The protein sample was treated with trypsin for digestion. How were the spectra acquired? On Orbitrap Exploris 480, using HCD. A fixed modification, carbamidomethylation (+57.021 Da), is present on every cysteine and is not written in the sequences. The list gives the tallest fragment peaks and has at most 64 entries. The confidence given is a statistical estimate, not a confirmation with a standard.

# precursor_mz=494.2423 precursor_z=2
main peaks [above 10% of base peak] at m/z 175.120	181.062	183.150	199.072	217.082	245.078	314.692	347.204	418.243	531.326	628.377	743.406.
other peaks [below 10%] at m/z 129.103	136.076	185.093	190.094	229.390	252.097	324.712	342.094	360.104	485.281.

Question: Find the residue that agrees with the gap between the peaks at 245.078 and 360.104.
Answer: The peaks are 115.026 apart, matching aspartate (D) with residue mass 115.027.

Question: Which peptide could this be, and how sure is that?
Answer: DEDPLAATR
Probability correct: 99%

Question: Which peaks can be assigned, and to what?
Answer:
| m/z | ion |
|---|---|
| 628.377 | y6 |
| 217.082 | a2 |
| 418.243 | y4 |
| 743.406 | y7 |
| 245.078 | b2 |
| 531.326 | y5 |
| 314.692 | y6²⁺ |
| 175.120 | y1 |
| 347.204 | y3 |
| 360.104 | b3 |
| 342.094 | b3-H2O |

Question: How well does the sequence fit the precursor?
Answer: The calculated m/z equals 494.2407; accordingly, the error equals +3.2 ppm.